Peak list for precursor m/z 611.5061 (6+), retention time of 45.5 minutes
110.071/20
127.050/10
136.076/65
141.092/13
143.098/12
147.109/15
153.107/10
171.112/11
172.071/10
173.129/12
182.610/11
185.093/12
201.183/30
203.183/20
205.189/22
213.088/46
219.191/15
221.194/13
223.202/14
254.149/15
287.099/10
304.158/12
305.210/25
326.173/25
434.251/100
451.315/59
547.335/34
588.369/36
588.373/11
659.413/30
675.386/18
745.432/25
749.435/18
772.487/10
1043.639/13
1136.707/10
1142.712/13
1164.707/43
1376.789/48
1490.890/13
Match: [iTRAQ8plex]-ELQGK[iTRAQ8plex]PDLIVGNYSDGNIVASLLAHK[iTRAQ8plex]
Est. probability: 90%
Mods: an iTRAQ 8-plex tag on the N-terminus, an iTRAQ 8-plex tag on K5 and an iTRAQ 8-plex tag on K26; Chemical formula: C143[13C]21H271N42[15N]3O48; Calculated monoisotopic mass: 3663.0764 Da; Intensity explained: 69%; Cleavages seen: 12 of 25; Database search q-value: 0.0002; Measured neutral mass: 3662.993 Da
Explained peaks: imm H = 110.071, imm Y = 136.076, internal VA = 171.112, internal GN = 172.071, internal PD-CO = 185.093, internal PD = 213.088, internal DGN = 287.099, intact tag = 305.210, internal PDL = 326.173, b1 = 434.251, y1 = 451.315, b2 = 547.335, y2 = 588.373, y3 = 659.413, b3 = 675.386, b8^2+ = 745.432, y4 = 772.487, y7 = 1043.639, a5 = 1136.707, y8 = 1142.712, b5 = 1164.707, b7 = 1376.789

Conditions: Species sampled: Arachis hypogaea. Conditions of this sample: run type: fraction series; material: shell; extract: high-pH reversed-phase peptide fraction; itraq channels: mixed treatment conditions. The digestion used trypsin. Data acquired on TripleTOF 5600.